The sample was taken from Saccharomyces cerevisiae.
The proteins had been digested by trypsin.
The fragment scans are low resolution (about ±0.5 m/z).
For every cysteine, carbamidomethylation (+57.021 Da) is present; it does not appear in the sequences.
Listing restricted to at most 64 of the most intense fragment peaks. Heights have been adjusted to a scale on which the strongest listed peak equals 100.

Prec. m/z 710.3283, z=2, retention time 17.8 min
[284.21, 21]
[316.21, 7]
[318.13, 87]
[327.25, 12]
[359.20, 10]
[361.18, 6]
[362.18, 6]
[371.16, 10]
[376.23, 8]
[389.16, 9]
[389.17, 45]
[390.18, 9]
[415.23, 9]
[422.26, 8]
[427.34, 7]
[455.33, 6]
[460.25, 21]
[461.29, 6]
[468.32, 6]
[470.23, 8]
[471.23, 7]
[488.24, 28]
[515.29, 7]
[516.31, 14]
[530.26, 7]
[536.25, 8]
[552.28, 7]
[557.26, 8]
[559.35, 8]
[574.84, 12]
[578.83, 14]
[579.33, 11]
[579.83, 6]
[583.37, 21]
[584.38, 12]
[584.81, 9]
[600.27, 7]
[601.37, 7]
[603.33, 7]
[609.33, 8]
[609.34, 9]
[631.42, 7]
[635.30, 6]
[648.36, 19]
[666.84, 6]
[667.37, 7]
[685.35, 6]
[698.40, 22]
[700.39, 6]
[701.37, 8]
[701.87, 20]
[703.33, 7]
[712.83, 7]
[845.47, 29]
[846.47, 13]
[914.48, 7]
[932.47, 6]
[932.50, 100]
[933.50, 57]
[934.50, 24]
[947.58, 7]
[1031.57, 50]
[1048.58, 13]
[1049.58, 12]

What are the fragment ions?
y2 284.21 | y4 583.37 | y5 698.40 | y6 845.47 | y7 932.50 | y8 1031.57 | y8^2 516.31 | y10^2 609.34 | y11^2 666.84 | b3 318.13 | b4 389.17 | b5 488.24 | y7-18 914.48 | b4-18 371.16 | b5-18 470.23 | b6-18 557.26 | a4 361.18 | a5 460.25 | precursor-18^2 701.37 | b4 isotope 390.18 | y6 isotope 846.47 | y7 isotope 933.50

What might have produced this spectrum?
SDDAVSFDWIHK
Confidence: 99%

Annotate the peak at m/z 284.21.
m/z: 284.21 | Ion: y2 | Description: the last 2 residues (HK), charge 1+

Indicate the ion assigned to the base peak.
m/z 932.50 = y7; the last 7 residues (SFDWIHK), charge 1+.